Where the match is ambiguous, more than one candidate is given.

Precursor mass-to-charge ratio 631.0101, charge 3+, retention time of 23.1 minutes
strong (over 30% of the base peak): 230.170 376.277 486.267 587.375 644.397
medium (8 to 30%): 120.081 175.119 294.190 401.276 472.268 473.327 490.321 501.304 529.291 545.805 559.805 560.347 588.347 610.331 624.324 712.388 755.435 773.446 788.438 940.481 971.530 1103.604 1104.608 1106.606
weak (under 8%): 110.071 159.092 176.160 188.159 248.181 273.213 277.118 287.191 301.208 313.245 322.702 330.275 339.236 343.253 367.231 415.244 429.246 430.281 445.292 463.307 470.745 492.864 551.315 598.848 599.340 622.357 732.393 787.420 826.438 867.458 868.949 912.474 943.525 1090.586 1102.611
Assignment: TQK[+229.1629]GELGM[+15.9949]SPPGSK[+229.1629]
Certainty: 70%
Other candidates: TQK[+229.1629]GELGMSPP[+15.9949]GSK[+229.1629], probability 10%
Protein: Chromobox protein homolog 2 (CBX2, Q14781)
Protein's organism: Homo sapiens
Matched peaks, taking the likeliest candidate:
- 230.170: cleaved tag
- 294.190: b3++
- 322.702: b4++
- 376.277: y1
- 445.292: y2-H2O
- 463.307: y2
- 472.268: b7++
- 559.805: y9++
- 587.375: b3
- 624.324: y10++
- 644.397: b4
- 755.435: b5-H2O
- 773.446: b5
- 943.525: b7
- 1090.586: b8

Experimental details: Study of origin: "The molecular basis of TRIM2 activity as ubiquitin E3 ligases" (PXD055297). Species listed for the study: Homo sapiens and Mus musculus. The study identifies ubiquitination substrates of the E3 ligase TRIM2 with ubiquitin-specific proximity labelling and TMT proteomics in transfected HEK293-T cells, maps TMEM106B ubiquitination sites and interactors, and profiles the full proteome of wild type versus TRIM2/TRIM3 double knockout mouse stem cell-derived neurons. The sample: method: TMT isobaric labelling, high pH reversed-phase fractionation, nanoLC-MS/MS DDA; fraction: fraction 10. The sample was digested using trypsin. Ion dissociation was performed by HCD.